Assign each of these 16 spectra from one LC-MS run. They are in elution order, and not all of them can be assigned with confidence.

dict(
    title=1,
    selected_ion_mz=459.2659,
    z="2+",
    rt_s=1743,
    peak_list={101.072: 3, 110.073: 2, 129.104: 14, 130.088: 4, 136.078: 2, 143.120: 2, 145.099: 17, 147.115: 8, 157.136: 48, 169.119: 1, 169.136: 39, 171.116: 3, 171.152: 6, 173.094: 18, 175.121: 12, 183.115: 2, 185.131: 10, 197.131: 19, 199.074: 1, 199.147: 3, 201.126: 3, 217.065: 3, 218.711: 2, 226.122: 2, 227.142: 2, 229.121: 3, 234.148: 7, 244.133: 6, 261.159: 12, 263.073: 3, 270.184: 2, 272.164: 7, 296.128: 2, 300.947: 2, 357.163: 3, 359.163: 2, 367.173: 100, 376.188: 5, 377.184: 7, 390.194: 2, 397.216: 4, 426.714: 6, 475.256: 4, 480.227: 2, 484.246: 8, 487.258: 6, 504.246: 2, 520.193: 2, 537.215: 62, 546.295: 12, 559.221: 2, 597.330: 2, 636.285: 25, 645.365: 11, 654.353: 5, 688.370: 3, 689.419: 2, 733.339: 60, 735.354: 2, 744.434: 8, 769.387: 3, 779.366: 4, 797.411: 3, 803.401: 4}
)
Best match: TAVVAVDNK as its M+1 isotope
Estimated confidence: 0.99
Elemental formula: C39H69N11O14
Protein: Ribosomal silencing factor RsfS (rsfS, A0A9Q3SZ21)
Fragment matches: b2 173.094, a2 145.099, y1-H2O 129.104, y2 261.159, y5 546.295, y6 645.365, y1 147.115, y7 744.434, b3 272.164, y2-NH3 244.133, y3 376.188, y4 475.256, y1-NH3 130.088, y3-NH3 359.163

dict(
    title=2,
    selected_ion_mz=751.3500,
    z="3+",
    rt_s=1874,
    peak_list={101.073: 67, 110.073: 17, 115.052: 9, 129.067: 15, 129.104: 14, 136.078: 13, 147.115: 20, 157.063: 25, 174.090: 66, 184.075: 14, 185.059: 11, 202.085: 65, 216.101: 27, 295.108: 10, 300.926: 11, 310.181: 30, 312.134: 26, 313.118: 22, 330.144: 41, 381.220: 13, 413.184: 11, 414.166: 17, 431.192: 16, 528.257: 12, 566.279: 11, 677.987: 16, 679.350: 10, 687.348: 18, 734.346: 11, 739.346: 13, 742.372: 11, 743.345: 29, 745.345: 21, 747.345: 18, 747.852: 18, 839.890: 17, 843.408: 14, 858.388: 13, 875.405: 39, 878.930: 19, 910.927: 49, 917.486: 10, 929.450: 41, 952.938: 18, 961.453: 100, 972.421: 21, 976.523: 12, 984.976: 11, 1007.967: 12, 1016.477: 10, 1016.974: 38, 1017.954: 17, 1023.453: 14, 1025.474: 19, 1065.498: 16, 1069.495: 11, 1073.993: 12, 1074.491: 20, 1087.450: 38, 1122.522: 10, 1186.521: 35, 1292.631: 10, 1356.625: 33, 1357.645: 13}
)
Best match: NSQTAANAHGIVDNDSQM[+15.9949]AYK as its M+1 isotope
Estimated confidence: 0.99
Elemental formula: C91H143N29O36S
Fragment matches: y18^2 961.453, immonium Q 101.073, a2 174.090, b2 202.085, y17^2 910.927, y18-CH4SO^2 929.450, b3 330.144, y16^2 875.405, y9 1087.450, y19-NH3^2 1016.974, y10 1186.521, y12 1356.625, y2 310.181, y6 743.345, internal-SQ 216.101, b3-H2O 312.134, b3-NH3 313.118, y8 972.421, prec-NH3^3 745.345, y1 147.115, y19^2 1025.474, y17-CH4SO^2 878.930, y13^2 13C 747.852, y18-NH3^2 952.938, y13^2 747.345, immonium H 110.073, b4-NH3 414.166, y15^2 839.890, b4 431.192, y16-CH4SO^2 843.408, y9-CH4SO 1023.453, y1-H2O 129.104, b2-H2O 184.075, y3 381.220, immonium Y 136.078, y7 858.388, y4 528.257, b4-H2O 413.184, b2-NH3 185.059, y6-CH4SO 679.350, y10-CH4SO 1122.522, y12-CH4SO 1292.631, y19-H2O^2 1016.477

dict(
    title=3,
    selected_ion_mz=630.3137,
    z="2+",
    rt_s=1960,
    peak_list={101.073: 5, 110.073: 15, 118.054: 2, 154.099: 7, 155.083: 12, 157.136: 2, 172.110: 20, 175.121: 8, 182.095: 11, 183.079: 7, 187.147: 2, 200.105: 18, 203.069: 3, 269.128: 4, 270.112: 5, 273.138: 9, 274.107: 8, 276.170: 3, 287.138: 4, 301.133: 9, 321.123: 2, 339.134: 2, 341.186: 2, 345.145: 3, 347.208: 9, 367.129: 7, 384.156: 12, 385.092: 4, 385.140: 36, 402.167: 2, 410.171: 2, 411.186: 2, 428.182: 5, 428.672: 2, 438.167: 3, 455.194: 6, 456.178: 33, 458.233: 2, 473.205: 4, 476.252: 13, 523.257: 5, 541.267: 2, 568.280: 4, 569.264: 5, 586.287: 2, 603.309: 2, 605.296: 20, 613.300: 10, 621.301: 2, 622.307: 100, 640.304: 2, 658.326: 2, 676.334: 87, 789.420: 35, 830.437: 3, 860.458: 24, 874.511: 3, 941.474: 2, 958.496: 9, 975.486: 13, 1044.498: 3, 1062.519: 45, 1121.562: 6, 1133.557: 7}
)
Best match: HYQNINWQR as its M+1 isotope
Estimated confidence: 0.80
Fragment matches: immonium H 110.073, b2 301.133, y7 958.496, a2 273.138, y1 175.121, y8 1121.562, immonium Q 101.073, y6 830.437, b3-H2O 411.186, prec-NH3^2 621.301, y4 603.309, y7-NH3 941.474

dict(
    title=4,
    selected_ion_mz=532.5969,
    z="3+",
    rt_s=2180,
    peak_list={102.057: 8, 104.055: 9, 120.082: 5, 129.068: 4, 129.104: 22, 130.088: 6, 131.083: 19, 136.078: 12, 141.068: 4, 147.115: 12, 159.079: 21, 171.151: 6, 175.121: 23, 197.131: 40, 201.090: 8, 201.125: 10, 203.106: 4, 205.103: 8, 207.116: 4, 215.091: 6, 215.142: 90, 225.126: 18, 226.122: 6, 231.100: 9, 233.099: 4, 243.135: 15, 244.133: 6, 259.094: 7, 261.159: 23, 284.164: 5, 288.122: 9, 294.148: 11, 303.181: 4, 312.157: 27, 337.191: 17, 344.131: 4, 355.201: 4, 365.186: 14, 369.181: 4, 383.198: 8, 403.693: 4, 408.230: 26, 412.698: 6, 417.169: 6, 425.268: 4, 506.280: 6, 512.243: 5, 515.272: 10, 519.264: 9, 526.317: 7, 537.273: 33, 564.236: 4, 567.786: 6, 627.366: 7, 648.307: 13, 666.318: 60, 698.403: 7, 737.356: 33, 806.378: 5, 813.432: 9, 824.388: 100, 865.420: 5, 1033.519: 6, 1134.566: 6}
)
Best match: MTEVTGYDATTIHR as its M+1 isotope
Estimated confidence: 0.99
Elemental formula: C67H107N19O24S
Fragment matches: y1 175.121, immonium Y 136.078, y7 813.432, immonium M 104.055, a2 205.103, immonium E 102.057, y6 698.403, y5 627.366, y4 526.317, y9 1033.519, y10^2 567.786, y10 1134.566, b2-H2O 215.091, b2 233.099, y3 425.268, b3-H2O 344.131

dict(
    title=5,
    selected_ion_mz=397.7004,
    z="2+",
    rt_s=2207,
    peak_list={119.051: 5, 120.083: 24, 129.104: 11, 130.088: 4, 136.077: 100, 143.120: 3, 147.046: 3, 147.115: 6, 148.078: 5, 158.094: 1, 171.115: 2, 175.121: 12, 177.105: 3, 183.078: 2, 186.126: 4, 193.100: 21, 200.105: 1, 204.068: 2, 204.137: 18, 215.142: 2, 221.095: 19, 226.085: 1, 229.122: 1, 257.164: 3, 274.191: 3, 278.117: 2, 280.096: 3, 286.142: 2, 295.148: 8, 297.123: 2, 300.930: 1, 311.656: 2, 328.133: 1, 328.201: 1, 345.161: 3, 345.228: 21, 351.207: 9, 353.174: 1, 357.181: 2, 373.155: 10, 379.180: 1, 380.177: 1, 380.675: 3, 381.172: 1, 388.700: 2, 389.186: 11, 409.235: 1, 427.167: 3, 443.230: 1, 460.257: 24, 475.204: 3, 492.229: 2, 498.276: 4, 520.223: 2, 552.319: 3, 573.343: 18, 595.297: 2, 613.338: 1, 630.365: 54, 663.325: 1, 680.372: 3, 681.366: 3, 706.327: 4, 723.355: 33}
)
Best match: AQN[-17.0265]FFGK
Estimated confidence: 0.65
Not ruled out: AQ[-17.0265]NFFGK (prob. 0.10)
These differ only in where the modification sits.
Fragment matches, taking the likeliest candidate: y6 723.355, immonium F 120.083, y2 204.137, y1-H2O 129.104, prec-NH3^2 389.186, internal-QN[-17.0265]F 373.155, y3 351.207, y1 147.115, y2-H2O 186.126, y6-NH3 706.327, y1-NH3 130.088, y4 498.276, b4-NH3 427.167, b3-NH3 280.096, y5 595.297, internal-QN[-17.0265]FF 520.223, b3 297.123, b2-NH3 183.078, b2 200.105

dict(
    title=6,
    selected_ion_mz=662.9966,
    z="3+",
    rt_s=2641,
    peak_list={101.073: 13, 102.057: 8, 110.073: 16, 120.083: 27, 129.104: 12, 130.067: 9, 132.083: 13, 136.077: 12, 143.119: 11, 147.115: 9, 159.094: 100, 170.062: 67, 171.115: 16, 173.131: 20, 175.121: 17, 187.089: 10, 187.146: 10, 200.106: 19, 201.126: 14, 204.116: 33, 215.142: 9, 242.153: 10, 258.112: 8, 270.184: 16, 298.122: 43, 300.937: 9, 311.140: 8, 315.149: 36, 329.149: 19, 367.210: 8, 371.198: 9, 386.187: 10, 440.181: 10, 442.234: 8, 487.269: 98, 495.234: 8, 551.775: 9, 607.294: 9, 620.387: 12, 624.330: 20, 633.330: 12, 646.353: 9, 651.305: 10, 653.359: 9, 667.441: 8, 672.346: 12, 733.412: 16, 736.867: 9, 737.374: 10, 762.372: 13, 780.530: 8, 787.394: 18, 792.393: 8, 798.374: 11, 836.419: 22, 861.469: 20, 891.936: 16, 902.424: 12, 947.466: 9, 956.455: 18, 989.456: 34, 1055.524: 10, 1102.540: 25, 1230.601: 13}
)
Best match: WQAQELQLSDYHPSQR as its M+1 isotope
Estimated confidence: 0.99
Elemental formula: C87H128N26O28
Protein: DNA topoisomerase 4 subunit A (parC, A0ABP2B3T0)
Fragment matches: immonium W 159.094, y4 487.269, b2-NH3 298.122, b2 315.149, y8 989.456, y9 1102.540, y14^2 836.419, y5 624.330, internal-LS-CO 173.131, internal-AQE 329.149, internal-QA 200.106, y6 787.394, y1 175.121, immonium H 110.073, y15-NH3^2 891.936, internal-LS 201.126, immonium Q 101.073, y10 1230.601, y7 902.424, immonium Y 136.077, y11^2 672.346, b3 386.187, internal-LQ 242.153, y12^2 13C 737.374, internal-QEL 371.198, y12^2 736.867, y9^2 551.775, y13-NH3^2 792.393, immonium E 102.057, internal-QE 258.112, internal-AQE-H2O 311.140, internal-AQEL 442.234, y8^2 495.234

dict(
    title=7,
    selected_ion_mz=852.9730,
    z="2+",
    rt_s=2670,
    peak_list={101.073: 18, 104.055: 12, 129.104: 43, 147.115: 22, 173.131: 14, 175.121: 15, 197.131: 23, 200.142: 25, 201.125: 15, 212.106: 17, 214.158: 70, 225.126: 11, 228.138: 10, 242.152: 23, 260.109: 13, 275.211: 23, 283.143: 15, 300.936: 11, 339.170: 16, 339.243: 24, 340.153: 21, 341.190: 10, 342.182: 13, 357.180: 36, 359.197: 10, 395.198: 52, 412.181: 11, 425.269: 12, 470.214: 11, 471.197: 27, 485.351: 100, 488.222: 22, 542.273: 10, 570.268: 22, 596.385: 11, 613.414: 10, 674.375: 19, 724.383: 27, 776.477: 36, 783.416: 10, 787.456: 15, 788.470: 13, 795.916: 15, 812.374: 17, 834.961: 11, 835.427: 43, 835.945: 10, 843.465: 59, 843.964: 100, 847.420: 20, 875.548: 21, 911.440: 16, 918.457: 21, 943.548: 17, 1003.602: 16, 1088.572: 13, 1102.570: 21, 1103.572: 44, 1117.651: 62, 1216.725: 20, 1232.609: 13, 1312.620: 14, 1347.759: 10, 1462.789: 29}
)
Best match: QIDMVNQVYQPLKK as its M+1 isotope
Estimated confidence: 0.99
Elemental formula: C76H126N20O22S
Fragment matches: prec-NH3^2 843.964, y4 485.351, a2 214.158, y9 1117.651, prec-H2O^2 843.465, y1-H2O 129.104, y6 776.477, b3 357.180, y12 1462.789, b4-NH3 471.197, internal-QV-CO 200.142, internal-PLK 339.243, y2 275.211, b2 242.152, y1 147.115, b5-NH3 570.268, b4 488.222, b3-NH3 340.153, y7 875.548, y10 1216.725, y11^2 674.375, a1 101.073, b7-NH3 812.374, y8 1003.602, b3-H2O 339.170, b8-NH3 911.440, internal-VNQ 342.182, immonium M 104.055, y5-NH3 596.385, b2-NH3 225.126, b4-H2O 470.214, internal-QV 228.138, y11 1347.759, y5 613.414

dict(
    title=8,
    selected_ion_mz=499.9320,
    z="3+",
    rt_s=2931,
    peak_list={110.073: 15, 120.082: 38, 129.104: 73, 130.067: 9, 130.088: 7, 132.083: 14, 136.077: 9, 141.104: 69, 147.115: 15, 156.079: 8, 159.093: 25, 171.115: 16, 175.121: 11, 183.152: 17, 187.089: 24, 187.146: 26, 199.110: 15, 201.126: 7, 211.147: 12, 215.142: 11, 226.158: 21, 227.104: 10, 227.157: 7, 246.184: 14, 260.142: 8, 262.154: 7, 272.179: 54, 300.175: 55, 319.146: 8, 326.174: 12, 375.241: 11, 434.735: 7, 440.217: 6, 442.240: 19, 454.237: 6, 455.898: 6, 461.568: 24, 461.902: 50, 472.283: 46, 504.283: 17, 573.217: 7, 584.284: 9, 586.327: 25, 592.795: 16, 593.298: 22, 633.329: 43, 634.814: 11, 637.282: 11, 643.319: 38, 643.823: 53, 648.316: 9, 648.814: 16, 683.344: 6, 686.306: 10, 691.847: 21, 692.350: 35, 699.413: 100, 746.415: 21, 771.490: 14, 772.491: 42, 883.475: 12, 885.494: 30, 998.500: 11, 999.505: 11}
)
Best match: LPTWDHIEELSR as its M+2 isotope
Estimated confidence: 0.99
Elemental formula: C67H102N18O21
Protein: Probable nicotinate-nucleotide adenylyltransferase (nadD, A0A9Q3XUG8)
Fragment matches: y10^2 13C 643.823, y11^3 13C 461.902, y5 633.329, y10^2 643.319, y11^2 13C 692.350, immonium W 159.093, y11^3 461.568, y9^2 13C 593.298, y6 746.415, y11^2 691.847, y7^2 442.240, y4 504.283, a2 183.152, y9^2 592.795, immonium H 110.073, y7 883.475, b2 211.147, y8 13C 999.505, y8 998.500, y1 175.121, y3 375.241, internal-PTWDH 637.282, y10-NH3^2 634.814, y9-NH3^2 584.284, y2 262.154

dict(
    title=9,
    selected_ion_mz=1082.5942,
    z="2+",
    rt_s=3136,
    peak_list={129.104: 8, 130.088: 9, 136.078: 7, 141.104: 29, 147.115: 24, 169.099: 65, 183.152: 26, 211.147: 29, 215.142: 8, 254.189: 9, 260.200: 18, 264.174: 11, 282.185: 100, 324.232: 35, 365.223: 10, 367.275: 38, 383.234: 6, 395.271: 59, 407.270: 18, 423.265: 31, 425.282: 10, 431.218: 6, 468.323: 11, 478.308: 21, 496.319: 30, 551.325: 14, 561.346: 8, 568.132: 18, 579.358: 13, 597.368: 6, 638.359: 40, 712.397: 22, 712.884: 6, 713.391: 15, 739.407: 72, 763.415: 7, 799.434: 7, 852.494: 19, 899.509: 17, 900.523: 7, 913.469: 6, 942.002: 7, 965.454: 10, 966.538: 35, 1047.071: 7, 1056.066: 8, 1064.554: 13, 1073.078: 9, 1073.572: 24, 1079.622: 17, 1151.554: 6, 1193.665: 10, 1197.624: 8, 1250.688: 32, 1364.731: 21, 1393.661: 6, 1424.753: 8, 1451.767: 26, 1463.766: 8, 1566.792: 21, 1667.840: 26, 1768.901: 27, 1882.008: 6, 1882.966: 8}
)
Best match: APILTTDSNGNLNITSQYIK as its M+1 isotope
Estimated confidence: 0.90
Elemental formula: C94H155N25O33
Protein: dextransucrase (KIJ07_01180, A0ABS7V231)
Fragment matches: b3 282.185, y6 739.407, b2 169.099, b4 395.271, y5 638.359, a4 367.275, internal-PIL 324.232, y8 966.538, y11 1250.688, y3 423.265, b5 496.319, internal-PI 211.147, a2 141.104, y16 1768.901, internal-PI-CO 183.152, y15 1667.840, y13 1451.767, prec-NH3^2 1073.572, y1 147.115, b7 712.397, y12 1364.731, y14 1566.792, b5-H2O 478.308, y7 852.494, y2 260.200, y9 1079.622, y4 551.325, b6-H2O 579.358, a5 468.323, b3-H2O 264.174, y10 1193.665, internal-PILT 425.282, prec-H2O^2 1073.078, a3 254.189, y1-NH3 130.088, b14 1424.753, y1-H2O 129.104, b12 1197.624, internal-LT 215.142, immonium Y 136.078, b8 799.434, internal-LTTD 431.218, b6 597.368, b9 913.469

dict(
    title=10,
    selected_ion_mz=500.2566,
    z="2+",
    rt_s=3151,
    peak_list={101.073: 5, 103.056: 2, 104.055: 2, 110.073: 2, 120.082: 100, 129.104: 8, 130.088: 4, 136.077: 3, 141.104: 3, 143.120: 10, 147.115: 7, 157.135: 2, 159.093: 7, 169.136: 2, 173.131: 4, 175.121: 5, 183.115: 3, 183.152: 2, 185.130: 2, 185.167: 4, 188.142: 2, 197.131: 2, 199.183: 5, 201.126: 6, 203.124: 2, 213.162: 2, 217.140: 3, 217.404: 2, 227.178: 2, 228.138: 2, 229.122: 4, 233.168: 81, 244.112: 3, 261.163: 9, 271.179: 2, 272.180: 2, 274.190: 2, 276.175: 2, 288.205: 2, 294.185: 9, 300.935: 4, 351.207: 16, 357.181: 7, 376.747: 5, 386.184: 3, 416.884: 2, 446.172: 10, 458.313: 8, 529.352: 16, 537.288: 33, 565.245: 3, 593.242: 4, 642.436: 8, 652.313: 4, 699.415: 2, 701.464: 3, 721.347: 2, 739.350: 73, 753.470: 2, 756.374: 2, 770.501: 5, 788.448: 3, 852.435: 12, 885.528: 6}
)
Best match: FISDWGFK
Estimated confidence: 0.99
Elemental formula: C50H66N10O12
Mass error: +12.5 ppm
Fragment matches: immonium F 120.082, a2 233.168, y6 739.350, y4 537.288, y3 351.207, y7 852.435, internal-SDWG 446.172, y2 294.185, b2 261.163, y1-H2O 129.104, y1 147.115, immonium W 159.093, internal-IS 201.126, internal-IS-CO 173.131, y5 652.313, y1-NH3 130.088, internal-WG 244.112, internal-IS-H2O 183.115, y2-H2O 276.175

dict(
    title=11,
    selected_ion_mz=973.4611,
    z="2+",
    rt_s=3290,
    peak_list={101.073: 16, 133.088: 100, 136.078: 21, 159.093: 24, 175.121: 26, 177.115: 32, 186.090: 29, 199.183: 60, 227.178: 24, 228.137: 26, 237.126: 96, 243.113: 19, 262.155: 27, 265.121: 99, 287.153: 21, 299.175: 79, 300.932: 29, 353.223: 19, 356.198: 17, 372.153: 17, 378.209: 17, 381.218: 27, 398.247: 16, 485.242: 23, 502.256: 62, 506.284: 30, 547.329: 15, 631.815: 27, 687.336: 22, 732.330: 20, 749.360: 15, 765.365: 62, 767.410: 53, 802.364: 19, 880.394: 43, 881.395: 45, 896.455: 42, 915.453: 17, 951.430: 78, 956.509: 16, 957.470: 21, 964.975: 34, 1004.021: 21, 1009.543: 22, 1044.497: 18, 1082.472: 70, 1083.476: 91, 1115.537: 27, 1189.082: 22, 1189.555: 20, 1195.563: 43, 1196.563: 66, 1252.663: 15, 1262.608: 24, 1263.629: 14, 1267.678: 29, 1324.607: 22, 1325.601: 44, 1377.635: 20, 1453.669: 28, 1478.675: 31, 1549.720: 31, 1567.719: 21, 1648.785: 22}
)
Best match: TYLNQELMADGSDMLSR as its M+2 isotope
Estimated confidence: 0.98
Elemental formula: C80H130N22O30S2
Fragment matches: b2 265.121, a2 237.126, y10 13C 1083.476, y9 951.430, y10 1082.472, y11 13C 1196.563, y7 765.365, y8 13C 881.395, y12 13C 1325.601, y8 880.394, y11 1195.563, y4 506.284, y2 262.155, y1 175.121, internal-LNQE 485.242, y12 1324.607, immonium Y 136.078, b6-NH3 732.330, b3 378.209, internal-LNQ 356.198, immonium Q 101.073, b6 749.360

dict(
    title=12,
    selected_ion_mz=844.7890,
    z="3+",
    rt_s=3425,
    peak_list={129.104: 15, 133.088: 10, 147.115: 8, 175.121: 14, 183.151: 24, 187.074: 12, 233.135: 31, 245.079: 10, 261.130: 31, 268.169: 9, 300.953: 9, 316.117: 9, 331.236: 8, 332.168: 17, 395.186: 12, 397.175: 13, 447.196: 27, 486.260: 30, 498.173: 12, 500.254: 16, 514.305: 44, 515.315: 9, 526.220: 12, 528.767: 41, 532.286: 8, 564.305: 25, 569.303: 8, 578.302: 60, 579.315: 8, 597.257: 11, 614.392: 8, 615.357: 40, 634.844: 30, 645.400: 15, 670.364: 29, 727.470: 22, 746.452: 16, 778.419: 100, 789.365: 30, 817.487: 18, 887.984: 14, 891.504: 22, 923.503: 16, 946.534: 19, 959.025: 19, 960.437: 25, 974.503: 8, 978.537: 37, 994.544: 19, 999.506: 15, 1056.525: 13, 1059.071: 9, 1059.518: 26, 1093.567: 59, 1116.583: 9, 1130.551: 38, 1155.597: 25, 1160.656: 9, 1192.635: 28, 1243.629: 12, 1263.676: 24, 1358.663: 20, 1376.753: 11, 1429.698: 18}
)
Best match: QLRDEM[+15.9949]PIGVLAVDSIYTPIER as its M+1 isotope
Estimated confidence: 0.99
Elemental formula: C111H183N29O36S
Protein: DNA-directed RNA polymerase subunit alpha (rpoA, A0AB35G077)
Fragment matches: y6 778.419, b10^2 578.302, y9 1093.567, y4 514.305, b9^2 528.767, y5 615.357, y8 978.537, b11^2 634.844, b6 789.365, b12^2 670.364, y10 1192.635, b10 1155.597, y11 1263.676, y7 891.504, b8^2 500.254, b8 999.506, y1 175.121, b9 1056.525, b6^2 395.186, y12 1376.753, internal-DE 245.079, internal-PIG 268.169

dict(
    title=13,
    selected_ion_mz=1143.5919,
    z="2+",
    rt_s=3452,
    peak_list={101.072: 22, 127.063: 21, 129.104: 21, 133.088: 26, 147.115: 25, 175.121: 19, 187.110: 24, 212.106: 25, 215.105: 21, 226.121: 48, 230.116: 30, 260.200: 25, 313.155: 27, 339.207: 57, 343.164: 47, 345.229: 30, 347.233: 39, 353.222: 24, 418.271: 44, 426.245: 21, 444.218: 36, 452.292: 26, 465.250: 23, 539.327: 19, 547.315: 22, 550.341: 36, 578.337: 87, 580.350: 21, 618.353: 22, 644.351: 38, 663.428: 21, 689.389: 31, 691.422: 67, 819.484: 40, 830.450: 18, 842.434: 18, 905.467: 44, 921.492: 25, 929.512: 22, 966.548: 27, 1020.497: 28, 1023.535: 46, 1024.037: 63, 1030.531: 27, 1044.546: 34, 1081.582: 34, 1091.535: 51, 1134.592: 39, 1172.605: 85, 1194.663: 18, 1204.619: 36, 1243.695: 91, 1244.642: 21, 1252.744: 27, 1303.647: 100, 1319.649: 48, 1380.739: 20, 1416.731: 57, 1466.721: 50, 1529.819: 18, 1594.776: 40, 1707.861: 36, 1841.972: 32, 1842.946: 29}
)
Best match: DVQTPNTLIMGADVQEEVGLR as its M+1 isotope
Estimated confidence: 0.99
Elemental formula: C96H161N27O35S
Fragment matches: y12 1303.647, y11 1172.605, y13 1416.731, b3 343.164, b4 444.218, y9 1044.546, y17 1841.972, y3 345.229, internal-TPN 313.155, y17^2 921.492, a2 187.110, immonium Q 101.072, y8 929.512, b2 215.105, y1 175.121, internal-PNTLI 539.327, y7 830.450, y14 1529.819

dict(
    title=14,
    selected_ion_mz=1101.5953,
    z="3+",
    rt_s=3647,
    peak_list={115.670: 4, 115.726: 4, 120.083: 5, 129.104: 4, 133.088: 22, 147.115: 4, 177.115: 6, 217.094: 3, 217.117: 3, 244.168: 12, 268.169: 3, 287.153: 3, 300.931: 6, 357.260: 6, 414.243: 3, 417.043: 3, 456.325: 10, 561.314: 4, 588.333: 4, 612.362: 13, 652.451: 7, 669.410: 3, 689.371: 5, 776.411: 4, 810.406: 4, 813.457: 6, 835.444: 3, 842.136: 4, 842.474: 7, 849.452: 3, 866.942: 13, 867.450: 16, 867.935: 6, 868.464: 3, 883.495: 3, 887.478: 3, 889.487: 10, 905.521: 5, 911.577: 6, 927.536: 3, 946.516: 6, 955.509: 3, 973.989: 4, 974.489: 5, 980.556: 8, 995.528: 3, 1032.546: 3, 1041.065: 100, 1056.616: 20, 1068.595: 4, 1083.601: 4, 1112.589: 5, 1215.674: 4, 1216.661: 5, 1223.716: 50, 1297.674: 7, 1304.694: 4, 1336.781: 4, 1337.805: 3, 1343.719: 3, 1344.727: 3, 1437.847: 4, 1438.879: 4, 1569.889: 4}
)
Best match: KGDIFQSLGPLM[+15.9949]SDNLMTLPSQGTTPVVLPK as its M+2 isotope
Estimated confidence: 0.85
Elemental formula: C146H242N36O46S2
Protein: DUF2785 domain-containing protein (C122C_1535, A0ABP2B9Y6)
Fragment matches: y12 1223.716, b16^2 13C 867.450, b16^2 866.942, y12^2 612.362, y2 244.168, b8 889.487, y4 456.325, y6 652.451, y9 911.577, b9 946.516, y3 357.260, b6 689.371, b18-NH3^2 974.489, immonium F 120.083, b15^2 810.406, y1-H2O 129.104, b7 776.411, y14 1437.847, y1 147.115, b18-H2O^2 973.989, y13 1336.781, b5 561.314, b4 414.243, internal-LGP 268.169

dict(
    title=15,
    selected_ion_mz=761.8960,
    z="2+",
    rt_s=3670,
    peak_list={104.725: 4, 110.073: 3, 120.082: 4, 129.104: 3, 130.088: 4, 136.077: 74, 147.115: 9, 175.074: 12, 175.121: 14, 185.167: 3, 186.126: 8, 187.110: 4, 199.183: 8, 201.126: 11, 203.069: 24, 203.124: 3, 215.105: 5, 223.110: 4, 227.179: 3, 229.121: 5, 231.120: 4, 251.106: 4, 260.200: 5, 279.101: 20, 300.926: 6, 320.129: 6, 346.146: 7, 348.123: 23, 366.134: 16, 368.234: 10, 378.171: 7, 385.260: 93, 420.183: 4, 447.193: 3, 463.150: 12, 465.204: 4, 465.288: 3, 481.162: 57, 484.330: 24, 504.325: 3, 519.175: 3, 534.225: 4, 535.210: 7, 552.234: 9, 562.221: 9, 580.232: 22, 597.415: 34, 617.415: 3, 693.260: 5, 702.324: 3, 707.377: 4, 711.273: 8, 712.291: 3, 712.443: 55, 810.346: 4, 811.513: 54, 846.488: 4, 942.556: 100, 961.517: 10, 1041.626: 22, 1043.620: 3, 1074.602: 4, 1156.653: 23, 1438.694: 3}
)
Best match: DSYDVMVDLVPIR as its M+1 isotope
Estimated confidence: 0.99
Elemental formula: C67H108N16O22S
Protein: Sporulation initiation inhibitor protein Soj (C122C_0774, A0A9Q3SW57)
Fragment matches: y8 942.556, y3 385.260, immonium Y 136.077, b4 481.162, y6 712.443, y7 811.513, y5 597.415, y4 484.330, b2 203.069, y10 1156.653, b3-H2O 348.123, y9 1041.626, b5 580.232, internal-YD 279.101, b3 366.134, y1 175.121, b4-H2O 463.150, a2 175.074, internal-DL-CO 201.126, y3-NH3 368.234, a5 552.234, b5-H2O 562.221, b6 711.273, internal-DVM 346.146, internal-YDV 378.171, b6-H2O 693.260, internal-DV 215.105, internal-DL 229.121, internal-SYDV 465.204, internal-SY 251.106, b7 810.346, internal-VM 231.120, internal-DV-CO 187.110, internal-SY-CO 223.110, internal-VM-CO 203.124

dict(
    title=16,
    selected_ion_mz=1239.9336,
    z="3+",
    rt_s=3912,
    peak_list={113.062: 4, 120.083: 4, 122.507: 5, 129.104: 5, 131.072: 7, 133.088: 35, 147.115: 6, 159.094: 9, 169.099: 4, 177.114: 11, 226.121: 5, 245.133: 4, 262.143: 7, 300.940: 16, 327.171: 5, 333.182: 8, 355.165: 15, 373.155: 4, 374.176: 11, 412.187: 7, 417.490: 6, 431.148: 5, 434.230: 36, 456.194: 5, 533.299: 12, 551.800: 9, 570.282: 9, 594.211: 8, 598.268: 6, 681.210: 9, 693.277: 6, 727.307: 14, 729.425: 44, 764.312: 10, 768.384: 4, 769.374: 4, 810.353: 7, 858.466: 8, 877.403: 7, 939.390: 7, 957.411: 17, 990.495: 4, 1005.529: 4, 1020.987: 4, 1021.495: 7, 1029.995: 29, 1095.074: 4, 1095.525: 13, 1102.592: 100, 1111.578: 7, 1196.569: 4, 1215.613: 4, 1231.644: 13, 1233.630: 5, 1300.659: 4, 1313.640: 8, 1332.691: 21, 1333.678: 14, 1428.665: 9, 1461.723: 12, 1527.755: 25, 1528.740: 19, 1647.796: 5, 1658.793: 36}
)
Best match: DADEYVAILSHVDVMPAGEGWETEPFEPVVTADK as its M+1 isotope
Estimated confidence: 0.99
Elemental formula: C166H246N38O57S
Protein: Acetylornithine deacetylase/Succinyl-diaminopimelate desuccinylase and related deacylases (C122C_1924, A0ABM9V0J4)
Fragment matches: y10 1102.592, y7 729.425, y4 434.230, b15 1658.793, y19^2 1029.995, b14 1527.755, y12 1332.691, internal-PAGE 355.165, y11 1231.644, y20^2 1095.525, y5 533.299, y13 1461.723, internal-EPF 374.176, b7 764.312, y10^2 551.800, immonium W 159.094, b13 1428.665, b5 594.211, b12 1313.640, y3 333.182, y8 858.466, b8 877.403, y2 262.143, y19-NH3^2 1021.495, internal-PAGEG 412.187, internal-PAGEGW 598.268, b6 693.277, y1 147.115, b4 431.148, y1-H2O 129.104, y14 1647.796, internal-PAG 226.121, internal-PA 169.099, y19-H2O^2 1020.987, y9 1005.529, internal-EGW 373.155, internal-PF 245.133, b11-H2O 1196.569, immonium F 120.083, b9 990.495

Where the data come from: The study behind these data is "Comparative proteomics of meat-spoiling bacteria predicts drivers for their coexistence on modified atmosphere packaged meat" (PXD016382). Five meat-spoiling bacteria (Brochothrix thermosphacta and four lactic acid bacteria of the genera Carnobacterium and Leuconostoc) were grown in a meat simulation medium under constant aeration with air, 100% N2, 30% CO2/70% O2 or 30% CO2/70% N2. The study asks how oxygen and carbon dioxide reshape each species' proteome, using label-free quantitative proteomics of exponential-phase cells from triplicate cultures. Recorded for this sample: material: bacterial cells; medium: meat simulation medium; time: exponential growth phase. The protease here was trypsin. For these measurements the instrument was Q Exactive HF-X and fragmentation was done by HCD.